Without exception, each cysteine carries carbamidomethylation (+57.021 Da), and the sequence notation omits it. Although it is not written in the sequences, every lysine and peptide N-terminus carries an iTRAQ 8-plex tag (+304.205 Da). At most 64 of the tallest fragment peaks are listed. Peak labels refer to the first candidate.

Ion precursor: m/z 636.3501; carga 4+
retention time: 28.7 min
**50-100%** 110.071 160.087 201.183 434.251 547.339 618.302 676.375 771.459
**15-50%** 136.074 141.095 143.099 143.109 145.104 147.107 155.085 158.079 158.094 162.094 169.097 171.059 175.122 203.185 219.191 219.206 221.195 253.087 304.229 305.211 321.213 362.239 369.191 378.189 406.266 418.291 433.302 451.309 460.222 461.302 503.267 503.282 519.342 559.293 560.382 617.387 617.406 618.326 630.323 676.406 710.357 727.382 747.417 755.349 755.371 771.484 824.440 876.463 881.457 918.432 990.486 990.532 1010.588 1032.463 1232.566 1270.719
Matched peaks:
m/z 175.122: y1
m/z 460.222: y6
m/z 559.293: y7
m/z 630.323: y8
m/z 727.382: y9
m/z 824.440: y10
m/z 881.457: y11
m/z 710.357: y19^2
m/z 362.239: b1
m/z 461.302: b2
m/z 617.387: b4
m/z 771.459: b6
m/z 1010.588: b9
m/z 158.094: y1-NH3
m/z 433.302: a2
m/z 305.211: cleaved tag
Peptide call: GVVGPGPAAIAAPGGGGAGPPAVGGGGGR
Match confidence: 90%
Modifications: only the fixed ones
Elemental formula: C103[13C]7H180N35[15N]O33
Theoretical neutral mass: 2541.3719 Da
Precursor error: -0.2 ppm
Matched intensity: 23%
Bond coverage: 13 of 28
Protein match: Oxysterol-binding protein 1 (Osbp, Q3B7Z2)
Residues: 8-36
Species: Mus musculus

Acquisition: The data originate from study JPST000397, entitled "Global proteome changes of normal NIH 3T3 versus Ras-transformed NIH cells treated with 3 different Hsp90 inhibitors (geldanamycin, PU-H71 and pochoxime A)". This one is from Mus musculus. The sample: material: cultured fibroblast cells; time: 24 h treatment; medium: DMEM with 10% fetal bovine serum; mixed in run: normal NIH-3T3 and Ras-transformed NIH-3T3 cells treated with vehicle (DMSO), geldanamycin, PU-H71 or pochoxime A. The digesting enzyme was trypsin. Run on TripleTOF 5600.